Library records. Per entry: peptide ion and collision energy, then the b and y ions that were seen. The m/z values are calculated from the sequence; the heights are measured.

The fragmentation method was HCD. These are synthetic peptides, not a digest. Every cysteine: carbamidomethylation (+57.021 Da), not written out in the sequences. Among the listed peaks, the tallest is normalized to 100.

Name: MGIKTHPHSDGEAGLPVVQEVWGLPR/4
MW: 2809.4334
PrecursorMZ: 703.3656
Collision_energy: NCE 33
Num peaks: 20
175.1190 18 y1
272.1717 20 y2
385.2558 10 y3
442.2773 35 y4
552.7664 6 b10++
628.3566 59 y5
668.3549 12 b6
681.3170 7 b13++
695.3458 15 b20+++
709.8277 62 b14++
727.4250 27 y6
766.3698 100 b15++
809.4022 8 b23+++
814.8961 8 b16++
856.4676 34 y7
864.4303 34 b17++
913.9645 28 b18++
984.5261 31 y8
1083.5946 19 y9
1182.6630 6 y10

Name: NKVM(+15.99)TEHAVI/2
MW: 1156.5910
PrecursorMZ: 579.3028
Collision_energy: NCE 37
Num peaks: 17
132.1019 4 y1
231.1703 9 y2
243.1452 19 b2
342.2136 16 b3
360.1733 1 b6++
428.7027 100 b7++
439.2664 7 y4
464.2213 24 b8++
489.2490 3 b4
513.7555 1 b9++
590.2966 2 b5
669.3566 1 y6
719.3392 21 b6
816.3920 5 y7
856.3982 6 b7
915.4604 4 y8
927.4353 4 b8

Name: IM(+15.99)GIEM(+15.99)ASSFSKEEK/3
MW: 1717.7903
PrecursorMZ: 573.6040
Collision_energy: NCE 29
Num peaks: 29
147.1128 12 y1
261.1267 29 b2
276.1554 17 y2
310.6661 2 y5++
318.1482 16 b3
384.2003 5 y6++
405.1980 6 y3
427.7163 7 y7++
431.2323 7 b4
471.2324 9 y8++
506.7509 5 y9++
533.2930 7 y4
560.2748 10 b5
580.2686 11 y10++
620.3250 20 y5
644.7899 27 y11++
701.3320 7 y12++
707.3102 8 b6
722.3284 3 b13++
729.8427 100 y13++
767.3934 17 y6
778.3474 5 b7
786.8497 1 b14++
803.3604 47 y14++
854.4254 31 y7
941.4575 23 y8
1012.4946 14 y9
1159.5299 5 y10
1288.5725 5 y11

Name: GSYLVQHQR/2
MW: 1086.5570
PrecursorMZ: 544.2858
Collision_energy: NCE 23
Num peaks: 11
175.1190 22 y1
303.1775 38 y2
308.1241 43 b3
390.7274 40 y6++
421.2082 45 b4
440.2365 38 y3
472.2591 46 y7++
520.2766 29 b5
568.2950 100 y4
667.3634 73 y5
785.3940 16 b7